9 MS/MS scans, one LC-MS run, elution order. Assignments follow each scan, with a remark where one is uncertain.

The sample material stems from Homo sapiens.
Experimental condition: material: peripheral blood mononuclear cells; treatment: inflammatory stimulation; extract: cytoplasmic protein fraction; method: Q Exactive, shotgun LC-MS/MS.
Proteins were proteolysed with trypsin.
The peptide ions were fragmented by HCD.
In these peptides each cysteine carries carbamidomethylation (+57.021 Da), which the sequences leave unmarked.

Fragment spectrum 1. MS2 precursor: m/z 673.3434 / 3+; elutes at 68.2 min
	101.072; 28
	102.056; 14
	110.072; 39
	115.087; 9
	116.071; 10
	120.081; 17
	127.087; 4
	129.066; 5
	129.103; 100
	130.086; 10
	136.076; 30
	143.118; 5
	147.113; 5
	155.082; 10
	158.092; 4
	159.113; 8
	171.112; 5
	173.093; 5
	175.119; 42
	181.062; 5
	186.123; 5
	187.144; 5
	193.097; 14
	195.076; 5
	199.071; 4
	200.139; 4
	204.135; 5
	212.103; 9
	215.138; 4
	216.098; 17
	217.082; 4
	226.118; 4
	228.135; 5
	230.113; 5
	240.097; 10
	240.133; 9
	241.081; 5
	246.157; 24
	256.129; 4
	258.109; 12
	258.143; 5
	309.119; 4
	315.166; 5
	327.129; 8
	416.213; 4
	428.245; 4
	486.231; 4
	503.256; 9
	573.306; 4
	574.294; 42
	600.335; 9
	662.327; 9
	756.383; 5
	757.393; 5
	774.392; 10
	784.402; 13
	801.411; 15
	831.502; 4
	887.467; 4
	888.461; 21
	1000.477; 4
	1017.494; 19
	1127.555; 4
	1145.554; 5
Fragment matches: {"y1": 175.12, "y2": 246.16, "y4": 503.26, "y5": 574.29, "y7": 801.41, "y8": 888.46, "y9": 1017.49, "y10": 1145.55, "b2": 173.09, "b4": 416.21, "b6": 600.34, "b8": 774.39, "y1-NH3": 158.09, "y4-NH3": 486.23, "y7-NH3": 784.40, "y9-NH3": 1000.48, "y10-H2O": 1127.56, "y14-H2O++": 757.39, "b2-H2O": 155.08, "b8-H2O": 756.38, "internal AKD": 315.17, "Q immonium": 101.07, "E immonium": 102.06}
Peptide: TAKDALSSVQESQVAQQ(deam)AR
Probability correct: 85%
Other candidates: TAKDALSSVQESQVAQ(deam)QAR [10%]

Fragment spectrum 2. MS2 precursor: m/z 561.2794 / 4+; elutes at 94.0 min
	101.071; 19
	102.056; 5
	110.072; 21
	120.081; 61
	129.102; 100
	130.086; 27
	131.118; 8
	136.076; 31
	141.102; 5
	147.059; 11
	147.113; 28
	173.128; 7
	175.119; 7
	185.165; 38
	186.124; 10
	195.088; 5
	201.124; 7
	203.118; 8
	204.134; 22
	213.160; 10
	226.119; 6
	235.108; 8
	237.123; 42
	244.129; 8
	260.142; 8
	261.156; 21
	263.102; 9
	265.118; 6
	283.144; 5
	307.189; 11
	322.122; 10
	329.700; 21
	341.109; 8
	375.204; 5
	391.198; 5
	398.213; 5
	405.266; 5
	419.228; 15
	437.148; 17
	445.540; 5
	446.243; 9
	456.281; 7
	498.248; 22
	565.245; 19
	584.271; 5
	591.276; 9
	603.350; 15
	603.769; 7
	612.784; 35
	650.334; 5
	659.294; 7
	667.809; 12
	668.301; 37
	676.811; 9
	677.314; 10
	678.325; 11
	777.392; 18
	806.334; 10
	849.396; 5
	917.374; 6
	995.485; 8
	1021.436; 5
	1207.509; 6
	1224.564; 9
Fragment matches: {"y1": 147.11, "y2": 204.13, "y3": 261.16, "y5": 419.23, "y7": 591.28, "y10": 995.49, "y10++": 498.25, "y12++": 584.27, "y13": 1224.56, "y13++": 612.78, "y14++": 676.81, "b6": 777.39, "y1-H2O": 129.10, "y1-NH3": 130.09, "y2-H2O": 186.12, "y3-NH3": 244.13, "y13-H2O++": 603.77, "y14-H2O++": 667.81, "y14-NH3++": 668.30, "internal KDF": 391.20, "Q immonium": 101.07, "F immonium": 120.08, "y14++ M+1": 677.31}
Peptide: (carb)-VIKDFMIQGGDFTRGDGTGGK
Probability correct: 99%
Other candidates: nothing close

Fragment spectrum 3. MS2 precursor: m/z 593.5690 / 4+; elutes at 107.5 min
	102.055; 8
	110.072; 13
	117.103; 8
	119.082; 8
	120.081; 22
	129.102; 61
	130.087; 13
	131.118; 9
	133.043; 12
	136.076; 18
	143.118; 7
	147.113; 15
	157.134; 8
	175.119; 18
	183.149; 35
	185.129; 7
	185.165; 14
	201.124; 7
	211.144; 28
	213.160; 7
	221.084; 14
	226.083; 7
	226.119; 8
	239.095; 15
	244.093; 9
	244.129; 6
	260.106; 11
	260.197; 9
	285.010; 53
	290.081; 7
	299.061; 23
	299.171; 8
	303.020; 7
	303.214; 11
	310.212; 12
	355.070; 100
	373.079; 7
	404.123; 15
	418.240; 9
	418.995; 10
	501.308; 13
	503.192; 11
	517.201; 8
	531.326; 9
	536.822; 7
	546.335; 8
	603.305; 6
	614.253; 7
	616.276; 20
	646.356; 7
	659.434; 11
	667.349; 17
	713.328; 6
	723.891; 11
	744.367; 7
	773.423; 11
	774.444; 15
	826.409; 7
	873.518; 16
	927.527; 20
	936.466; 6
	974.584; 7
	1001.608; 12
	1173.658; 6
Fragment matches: {"y1": 147.11, "y2": 303.21, "y3": 418.24, "y4": 546.34, "y6": 774.44, "y7": 873.52, "y8": 1001.61, "y8++": 501.31, "y10": 1173.66, "y11++": 667.35, "y12++": 723.89, "y13++": 773.42, "b2": 260.11, "b4": 503.19, "b5": 616.28, "b6": 713.33, "b7": 826.41, "y1-H2O": 129.10, "y1-NH3": 130.09, "internal PIV": 310.21, "internal CEN": 404.12, "E immonium": 102.06, "C(cam) immonium": 133.04}
Peptide: VCENIPIVLCGN(deam)KVDIKDRK
Probability correct: 99%
Other candidates: nothing close

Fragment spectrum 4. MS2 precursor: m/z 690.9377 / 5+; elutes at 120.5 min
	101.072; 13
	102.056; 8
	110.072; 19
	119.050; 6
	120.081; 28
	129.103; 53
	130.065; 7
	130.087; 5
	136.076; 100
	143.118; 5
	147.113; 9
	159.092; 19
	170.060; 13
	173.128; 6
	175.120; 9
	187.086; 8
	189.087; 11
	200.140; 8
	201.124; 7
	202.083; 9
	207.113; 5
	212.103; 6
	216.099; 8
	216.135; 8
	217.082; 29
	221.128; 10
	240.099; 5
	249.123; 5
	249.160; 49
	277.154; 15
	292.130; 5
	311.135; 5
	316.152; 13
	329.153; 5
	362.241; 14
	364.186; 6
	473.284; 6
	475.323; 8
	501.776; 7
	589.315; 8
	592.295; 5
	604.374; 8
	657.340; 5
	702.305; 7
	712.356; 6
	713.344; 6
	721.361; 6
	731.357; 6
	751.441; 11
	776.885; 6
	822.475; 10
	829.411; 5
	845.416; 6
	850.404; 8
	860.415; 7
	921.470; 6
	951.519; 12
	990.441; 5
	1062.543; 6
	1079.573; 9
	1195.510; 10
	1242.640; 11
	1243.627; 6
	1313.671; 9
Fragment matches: {"y1": 147.11, "y3": 362.24, "y4": 475.32, "y5": 604.37, "y6": 751.44, "y7": 822.48, "y8": 951.52, "y9": 1079.57, "y10": 1242.64, "y11": 1313.67, "y11++": 657.34, "y12++": 721.36, "b2": 277.15, "b3": 364.19, "b5": 592.30, "y1-H2O": 129.10, "y1-NH3": 130.09, "y9-NH3": 1062.54, "y12-H2O++": 712.36, "y13-NH3++": 776.89, "a2": 249.16, "internal LS-CO": 173.13, "internal SE-CO": 189.09, "internal LS": 201.12, "internal SN": 202.08, "internal SQ": 216.10, "internal SK": 216.14, "internal SE": 217.08, "internal YQ": 292.13, "internal SEV": 316.15, "Q immonium": 101.07, "E immonium": 102.06, "F immonium": 120.08, "Y immonium": 136.08}
Peptide: YLSEVASGDNKQTTVSNSQQAYQEAFEISKK
Probability correct: 90%
Other candidates: nothing close

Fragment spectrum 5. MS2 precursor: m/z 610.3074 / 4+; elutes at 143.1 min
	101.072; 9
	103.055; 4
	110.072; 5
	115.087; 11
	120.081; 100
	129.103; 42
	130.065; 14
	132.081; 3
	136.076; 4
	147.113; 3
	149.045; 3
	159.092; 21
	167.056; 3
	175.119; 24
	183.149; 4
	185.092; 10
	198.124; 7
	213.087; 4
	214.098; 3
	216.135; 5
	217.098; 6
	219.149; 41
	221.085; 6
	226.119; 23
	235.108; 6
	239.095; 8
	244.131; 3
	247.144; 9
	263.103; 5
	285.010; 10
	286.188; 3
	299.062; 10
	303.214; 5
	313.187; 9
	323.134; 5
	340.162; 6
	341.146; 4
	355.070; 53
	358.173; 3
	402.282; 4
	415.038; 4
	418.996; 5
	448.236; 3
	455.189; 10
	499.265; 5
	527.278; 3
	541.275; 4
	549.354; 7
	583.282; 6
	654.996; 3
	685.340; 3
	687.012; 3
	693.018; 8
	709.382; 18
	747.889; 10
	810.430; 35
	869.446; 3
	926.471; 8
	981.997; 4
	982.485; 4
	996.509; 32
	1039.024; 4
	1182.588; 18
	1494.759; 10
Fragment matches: {"y1": 175.12, "y2": 303.21, "y3": 402.28, "y4": 549.35, "y5": 709.38, "y6": 810.43, "y7": 996.51, "y8": 1182.59, "y11": 1494.76, "y11++": 747.89, "y13++": 869.45, "y14++": 926.47, "y16++": 1039.02, "y16+++": 693.02, "b2": 247.14, "y2-NH3": 286.19, "y8-NH3++": 583.28, "y15-NH3++": 982.00, "a2": 219.15, "internal PS": 185.09, "internal PQ-CO": 198.12, "internal DP": 213.09, "internal SK": 216.14, "internal PQ": 226.12, "internal FD-CO": 235.11, "internal DK": 244.13, "internal FD": 263.10, "internal KPS": 313.19, "internal PQN": 340.16, "internal DPQ": 341.15, "internal NDK": 358.17, "internal DPQN": 455.19, "internal PSKW": 499.27, "Q immonium": 101.07, "F immonium": 120.08, "W immonium": 159.09}
Peptide: VFDPQNDKPSKWWTCFVKR
Probability correct: 99%
Other candidates: nothing close

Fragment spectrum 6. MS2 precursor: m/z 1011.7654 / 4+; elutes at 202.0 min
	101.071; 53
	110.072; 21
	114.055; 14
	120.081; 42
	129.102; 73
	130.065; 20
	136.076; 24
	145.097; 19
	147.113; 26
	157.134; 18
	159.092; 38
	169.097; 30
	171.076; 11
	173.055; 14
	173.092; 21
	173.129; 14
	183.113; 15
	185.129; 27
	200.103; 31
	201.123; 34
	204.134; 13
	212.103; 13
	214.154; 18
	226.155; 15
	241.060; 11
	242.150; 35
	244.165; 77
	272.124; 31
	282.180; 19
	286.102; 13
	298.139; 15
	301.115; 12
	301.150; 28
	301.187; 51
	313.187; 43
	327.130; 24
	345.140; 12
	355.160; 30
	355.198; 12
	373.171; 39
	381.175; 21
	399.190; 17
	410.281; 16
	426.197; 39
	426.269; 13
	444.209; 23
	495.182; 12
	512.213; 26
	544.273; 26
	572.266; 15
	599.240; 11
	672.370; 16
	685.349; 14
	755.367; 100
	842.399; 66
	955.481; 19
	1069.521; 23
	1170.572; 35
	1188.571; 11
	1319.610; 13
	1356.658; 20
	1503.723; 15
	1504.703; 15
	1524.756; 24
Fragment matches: {"y1": 147.11, "y2": 244.17, "y6": 544.27, "y8": 755.37, "y9": 842.40, "y10": 955.48, "y11": 1069.52, "y12": 1170.57, "y13": 1356.66, "y14": 1503.72, "y23++": 1188.57, "y25++": 1319.61, "b2": 173.06, "b3": 272.12, "b4": 373.17, "b5": 444.21, "b6": 572.27, "b7": 685.35, "y1-H2O": 129.10, "y2-H2O": 226.16, "y3-H2O": 355.20, "b4-H2O": 355.16, "b5-H2O": 426.20, "internal TA-CO": 145.10, "internal IA-CO": 157.13, "internal PA": 169.10, "internal TA": 173.09, "internal VT-CO": 173.13, "internal VT-H2O": 183.11, "internal IA": 185.13, "internal AQ": 200.10, "internal VT": 201.12, "internal PN": 212.10, "internal QI-CO": 214.15, "internal QI": 242.15, "internal PAL": 282.18, "internal GGGE": 301.12, "internal TAQ": 301.15, "internal AQI": 313.19, "internal QIAL": 426.27, "internal PNGGGE": 512.21, "internal PALKFN(deam)": 672.37, "Q immonium": 101.07, "H immonium": 110.07, "F immonium": 120.08, "W immonium": 159.09}
Peptide: GDVTAQIALQPALKFN(deam)GGGHINHSIFWTNLSPNGGGEPK
Probability correct: 80%
Other candidates: GDVTAQIALQ(deam)PALKFNGGGHINHSIFWTNLSPNGGGEPK [5%]

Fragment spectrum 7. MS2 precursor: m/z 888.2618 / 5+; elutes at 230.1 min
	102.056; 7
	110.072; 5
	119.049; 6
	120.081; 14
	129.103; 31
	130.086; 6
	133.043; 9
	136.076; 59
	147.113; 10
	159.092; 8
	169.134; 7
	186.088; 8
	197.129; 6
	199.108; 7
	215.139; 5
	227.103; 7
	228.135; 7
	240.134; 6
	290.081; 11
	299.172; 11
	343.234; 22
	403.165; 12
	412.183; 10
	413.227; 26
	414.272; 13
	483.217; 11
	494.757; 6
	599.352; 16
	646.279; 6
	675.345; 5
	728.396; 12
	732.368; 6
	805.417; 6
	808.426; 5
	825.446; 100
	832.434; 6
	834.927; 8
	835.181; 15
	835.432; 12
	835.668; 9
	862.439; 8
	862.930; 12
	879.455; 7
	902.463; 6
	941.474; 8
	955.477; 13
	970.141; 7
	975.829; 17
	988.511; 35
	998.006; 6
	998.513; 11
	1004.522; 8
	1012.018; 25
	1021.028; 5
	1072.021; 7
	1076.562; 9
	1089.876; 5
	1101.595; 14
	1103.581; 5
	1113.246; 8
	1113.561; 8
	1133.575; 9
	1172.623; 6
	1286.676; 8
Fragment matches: {"y1": 147.11, "y3": 343.23, "y4": 414.27, "y6": 599.35, "y7": 728.40, "y8": 825.45, "y8++": 413.23, "y9": 988.51, "y9++": 494.76, "y10": 1101.60, "y11": 1172.62, "y12": 1286.68, "b14++": 805.42, "b15++": 862.44, "b16++": 955.48, "b17++": 1012.02, "b19++": 1133.58, "b23+++": 879.46, "b25+++": 975.83, "y1-H2O": 129.10, "y1-NH3": 130.09, "y8-NH3": 808.43, "b2-NH3": 227.10, "internal PV-CO": 169.13, "internal NA": 186.09, "internal PV": 197.13, "internal IN": 228.14, "internal CE": 290.08, "internal INA": 299.17, "internal LCE": 403.17, "internal PEGQ": 412.18, "internal PEGQA": 483.22, "E immonium": 102.06, "F immonium": 120.08, "C(cam) immonium": 133.04, "Y immonium": 136.08, "W immonium": 159.09}
Peptide: KDVGRPQPGRENFQNWLKDGTVLCELINALYPEGQAPVK
Probability correct: 90%
Other candidates: nothing close

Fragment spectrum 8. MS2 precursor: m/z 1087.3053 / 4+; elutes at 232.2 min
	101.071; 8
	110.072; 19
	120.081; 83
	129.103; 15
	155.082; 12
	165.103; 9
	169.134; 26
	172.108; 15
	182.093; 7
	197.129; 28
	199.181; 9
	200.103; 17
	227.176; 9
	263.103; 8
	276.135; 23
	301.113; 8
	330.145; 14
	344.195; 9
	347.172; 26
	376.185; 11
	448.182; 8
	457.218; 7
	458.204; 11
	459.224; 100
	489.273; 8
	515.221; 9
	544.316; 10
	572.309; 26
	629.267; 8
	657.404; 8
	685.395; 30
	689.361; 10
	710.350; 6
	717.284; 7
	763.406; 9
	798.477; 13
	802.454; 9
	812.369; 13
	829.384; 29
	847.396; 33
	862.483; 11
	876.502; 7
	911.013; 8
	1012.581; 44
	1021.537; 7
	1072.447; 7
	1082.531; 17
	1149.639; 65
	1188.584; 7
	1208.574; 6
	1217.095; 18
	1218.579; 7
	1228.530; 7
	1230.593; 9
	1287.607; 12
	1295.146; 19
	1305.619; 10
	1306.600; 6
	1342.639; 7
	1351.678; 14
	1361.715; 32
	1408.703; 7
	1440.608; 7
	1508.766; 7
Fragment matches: {"y5": 689.36, "y6": 802.45, "y8": 1012.58, "y9": 1149.64, "y11": 1361.72, "y12": 1508.77, "y18++": 1082.53, "y20++": 1188.58, "y21++": 1217.10, "y23++": 1295.15, "y24++": 1351.68, "b2": 200.10, "b3": 347.17, "b8": 847.40, "b12": 1305.62, "y1-H2O": 129.10, "y21-NH3++": 1208.57, "y24-H2O++": 1342.64, "b2-H2O": 182.09, "b3-NH3": 330.15, "b4-H2O": 457.22, "b4-NH3": 458.20, "b5-NH3": 515.22, "b6-H2O": 629.27, "b7-NH3": 717.28, "b8-H2O": 829.38, "b12-H2O": 1287.61, "a1": 101.07, "a2": 172.11, "internal GP": 155.08, "internal PV-CO": 169.13, "internal PV": 197.13, "internal LL-CO": 199.18, "internal LL": 227.18, "internal FD": 263.10, "internal FQ": 276.14, "internal QGD": 301.11, "internal PVF": 344.20, "internal FDL": 376.19, "internal FQGD": 448.18, "internal PVFD": 459.22, "internal FDLL": 489.27, "internal PVFDL": 572.31, "internal PVFDLL": 685.40, "H immonium": 110.07, "F immonium": 120.08}
Peptide: QAFQGDSIPVFDLLILGVGPDGHTCSLFPDHPLLQEREK
Probability correct: 90%
Other candidates: nothing close

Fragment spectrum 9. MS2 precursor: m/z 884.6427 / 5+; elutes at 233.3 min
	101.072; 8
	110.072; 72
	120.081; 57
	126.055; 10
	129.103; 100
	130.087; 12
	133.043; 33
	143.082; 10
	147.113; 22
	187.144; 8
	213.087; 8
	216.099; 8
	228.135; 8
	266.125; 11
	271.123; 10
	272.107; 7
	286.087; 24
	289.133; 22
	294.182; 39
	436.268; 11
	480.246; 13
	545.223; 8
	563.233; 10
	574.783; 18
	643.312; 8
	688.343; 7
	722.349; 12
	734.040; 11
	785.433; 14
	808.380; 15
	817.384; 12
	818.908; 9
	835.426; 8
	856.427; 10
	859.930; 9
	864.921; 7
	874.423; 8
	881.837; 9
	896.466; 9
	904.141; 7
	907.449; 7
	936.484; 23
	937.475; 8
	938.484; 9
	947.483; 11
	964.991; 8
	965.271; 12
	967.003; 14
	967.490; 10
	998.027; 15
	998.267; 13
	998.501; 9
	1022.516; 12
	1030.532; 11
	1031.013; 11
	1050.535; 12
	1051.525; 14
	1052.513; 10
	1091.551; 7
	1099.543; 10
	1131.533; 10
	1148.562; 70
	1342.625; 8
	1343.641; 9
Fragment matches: {"y1": 147.11, "y2": 294.18, "y4": 480.25, "y6": 722.35, "y7": 835.43, "y8": 936.48, "y9": 1051.53, "y10": 1148.56, "y10++": 574.78, "y11++": 643.31, "y12": 1342.63, "y17++": 967.00, "y18++": 1031.01, "y19++": 1099.54, "b4": 563.23, "b13++": 817.38, "y1-H2O": 129.10, "y1-NH3": 130.09, "y10-NH3": 1131.53, "y18-NH3++": 1022.52, "b2-H2O": 286.09, "b4-H2O": 545.22, "b13-H2O++": 808.38, "b14-H2O++": 864.92, "internal PD": 213.09, "internal SQ": 216.10, "internal NI": 228.14, "internal HQ": 266.13, "internal CK": 289.13, "internal KLGH": 436.27, "Q immonium": 101.07, "H immonium": 110.07, "F immonium": 120.08, "C(cam) immonium": 133.04}
Peptide: (ac)-TCKMSQLERNIETIINTFHQYSVKLGHPDTLNQGEFK
Probability correct: 90%
Other candidates: nothing close